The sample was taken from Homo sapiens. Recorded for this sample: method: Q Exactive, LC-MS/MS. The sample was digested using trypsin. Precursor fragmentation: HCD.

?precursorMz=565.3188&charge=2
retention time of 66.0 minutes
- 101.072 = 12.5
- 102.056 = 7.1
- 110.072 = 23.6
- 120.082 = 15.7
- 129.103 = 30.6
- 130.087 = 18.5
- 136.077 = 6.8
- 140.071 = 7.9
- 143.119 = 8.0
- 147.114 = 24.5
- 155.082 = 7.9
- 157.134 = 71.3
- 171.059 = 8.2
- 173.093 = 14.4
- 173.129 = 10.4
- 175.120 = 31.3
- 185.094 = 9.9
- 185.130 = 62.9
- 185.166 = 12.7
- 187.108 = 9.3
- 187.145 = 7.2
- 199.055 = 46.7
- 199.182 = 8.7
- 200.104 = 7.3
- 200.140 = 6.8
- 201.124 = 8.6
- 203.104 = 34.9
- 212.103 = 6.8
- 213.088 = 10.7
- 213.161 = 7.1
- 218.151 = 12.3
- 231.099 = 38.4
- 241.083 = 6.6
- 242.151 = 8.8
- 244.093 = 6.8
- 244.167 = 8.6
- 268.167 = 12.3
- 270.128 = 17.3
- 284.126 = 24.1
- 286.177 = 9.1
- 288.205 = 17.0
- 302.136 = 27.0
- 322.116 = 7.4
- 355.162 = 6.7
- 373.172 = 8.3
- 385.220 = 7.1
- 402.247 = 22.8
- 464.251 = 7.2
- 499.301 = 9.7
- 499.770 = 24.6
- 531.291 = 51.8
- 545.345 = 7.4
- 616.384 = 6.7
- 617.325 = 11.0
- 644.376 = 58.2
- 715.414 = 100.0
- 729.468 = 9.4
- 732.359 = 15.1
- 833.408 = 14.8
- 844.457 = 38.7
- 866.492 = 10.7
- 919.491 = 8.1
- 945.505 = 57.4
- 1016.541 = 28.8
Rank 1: IATEAIENIR
Estimated confidence: moderate
Runners-up: IATEALENIR (very weak)
Measured neutral mass: 1128.623 Da
Labelled peaks, taking the likeliest candidate: imm E (102.056), internal AT-H2O (155.082), a2 (157.134), internal AT (173.093), y1 (175.120), b2 (185.130), internal TE-CO (203.104), internal TE-H2O (213.088), internal TE (231.099), internal EN (244.093), b3-H2O (268.167), internal ATE-H2O (284.126), b3 (286.177), y2 (288.205), internal ATE (302.136), internal ATEA (373.172), y3-NH3 (385.220), y3 (402.247), y8-H2O^2 (464.251), y9-H2O^2 (499.770), y4 (531.291), y5 (644.376), y6 (715.414), y7 (844.457), y8 (945.505), y9 (1016.541)